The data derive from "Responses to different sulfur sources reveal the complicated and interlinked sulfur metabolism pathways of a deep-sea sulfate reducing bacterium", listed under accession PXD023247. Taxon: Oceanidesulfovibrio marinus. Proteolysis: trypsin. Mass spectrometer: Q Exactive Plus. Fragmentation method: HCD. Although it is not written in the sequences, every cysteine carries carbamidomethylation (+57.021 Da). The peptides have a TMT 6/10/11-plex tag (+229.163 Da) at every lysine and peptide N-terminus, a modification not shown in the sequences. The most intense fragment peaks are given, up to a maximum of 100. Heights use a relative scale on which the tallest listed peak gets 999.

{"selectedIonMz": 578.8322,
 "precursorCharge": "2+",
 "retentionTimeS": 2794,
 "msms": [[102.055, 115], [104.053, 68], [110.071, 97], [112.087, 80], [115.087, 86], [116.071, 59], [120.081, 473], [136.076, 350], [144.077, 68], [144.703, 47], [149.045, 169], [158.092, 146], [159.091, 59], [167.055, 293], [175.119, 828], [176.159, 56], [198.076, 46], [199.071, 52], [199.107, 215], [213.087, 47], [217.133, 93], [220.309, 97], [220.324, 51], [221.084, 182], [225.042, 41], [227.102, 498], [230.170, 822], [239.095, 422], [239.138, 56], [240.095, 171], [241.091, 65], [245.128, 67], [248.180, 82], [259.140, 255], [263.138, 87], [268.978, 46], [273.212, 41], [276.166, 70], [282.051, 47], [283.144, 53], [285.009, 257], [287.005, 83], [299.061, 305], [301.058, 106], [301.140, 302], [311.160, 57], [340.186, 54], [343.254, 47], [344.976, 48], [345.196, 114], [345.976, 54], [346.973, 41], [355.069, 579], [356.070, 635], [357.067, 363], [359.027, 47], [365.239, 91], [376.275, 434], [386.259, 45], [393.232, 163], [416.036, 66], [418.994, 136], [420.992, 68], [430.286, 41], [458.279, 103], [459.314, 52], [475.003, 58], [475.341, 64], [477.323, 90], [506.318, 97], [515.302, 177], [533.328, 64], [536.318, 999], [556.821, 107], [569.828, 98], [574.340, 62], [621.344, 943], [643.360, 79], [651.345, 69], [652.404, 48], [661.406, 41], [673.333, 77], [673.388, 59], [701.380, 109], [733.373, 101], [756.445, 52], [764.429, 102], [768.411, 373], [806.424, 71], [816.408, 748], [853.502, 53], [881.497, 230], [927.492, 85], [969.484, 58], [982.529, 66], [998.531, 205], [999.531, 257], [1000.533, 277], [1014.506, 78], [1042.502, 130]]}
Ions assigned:
175.119: y1 +R
276.166: y2 +T
536.318: y4 +FL
651.345: y5 +D
764.429: y6 +L
393.232: b1 +Y
506.318: b2 +L
621.344: b3 +D
768.411: b4 +F
881.497: b5 +L
158.092: y1-NH3
259.140: y2-NH3
365.239: a1
853.502: a5
569.828: parent-H2O++
112.087: immonium R-NH3
120.081: immonium F
136.076: immonium Y
230.170: tag ion
Best match: YLDFLTR (99%)
PTMs: only the fixed ones
Formula: C52[13C]4H86N11[15N]O14
Mass error: +0.6 ppm
Matched intensity: 37%